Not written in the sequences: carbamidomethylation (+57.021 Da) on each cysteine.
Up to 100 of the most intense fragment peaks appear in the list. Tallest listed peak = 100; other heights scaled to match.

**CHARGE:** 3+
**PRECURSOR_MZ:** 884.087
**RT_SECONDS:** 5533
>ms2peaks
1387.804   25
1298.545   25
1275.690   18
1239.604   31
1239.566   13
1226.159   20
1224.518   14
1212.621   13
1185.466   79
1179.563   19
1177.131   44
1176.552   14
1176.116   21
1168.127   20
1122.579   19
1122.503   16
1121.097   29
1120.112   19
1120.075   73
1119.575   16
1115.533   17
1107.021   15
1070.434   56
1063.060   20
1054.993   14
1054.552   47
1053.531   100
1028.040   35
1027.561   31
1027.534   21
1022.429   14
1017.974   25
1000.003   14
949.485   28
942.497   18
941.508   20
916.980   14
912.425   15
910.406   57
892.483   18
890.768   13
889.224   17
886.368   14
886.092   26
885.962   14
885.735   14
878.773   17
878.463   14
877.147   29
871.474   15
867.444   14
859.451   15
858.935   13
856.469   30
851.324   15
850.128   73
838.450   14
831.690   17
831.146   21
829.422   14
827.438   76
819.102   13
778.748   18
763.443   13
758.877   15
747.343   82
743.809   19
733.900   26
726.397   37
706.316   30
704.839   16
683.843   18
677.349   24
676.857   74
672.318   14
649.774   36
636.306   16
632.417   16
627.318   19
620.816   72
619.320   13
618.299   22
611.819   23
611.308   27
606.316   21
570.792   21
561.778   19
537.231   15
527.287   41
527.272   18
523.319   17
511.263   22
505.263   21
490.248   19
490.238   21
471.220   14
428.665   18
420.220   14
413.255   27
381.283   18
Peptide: YNIHVVTPEWLIDCYEQWER
How sure: 0.99
Modifications: only the fixed ones
Molecular formula: C122H172N30O35S
Calculated mass: 2649.2322 Da
Intensity explained: 32%
Backbone bonds with an ion: 12 of 19
Fragment matches: {"1053.531": "b9", "747.343": "y5", "1185.466": "y8", "827.438": "b7", "676.857": "b11^2", "910.406": "y6", "1070.434": "y7", "726.397": "b6", "649.774": "y9^2", "1239.604": "b10", "706.316": "y10^2", "611.308": "b10-18^2", "413.255": "internal WLI", "1298.545": "y9", "618.299": "y4", "490.238": "y3", "627.318": "b5", "527.272": "b9^2"}

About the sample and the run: The sample was obtained from Adineta vaga. Sample details: material: whole animal soluble protein extract. Proteolysis was carried out with trypsin. Source instrument: timsTOF Pro.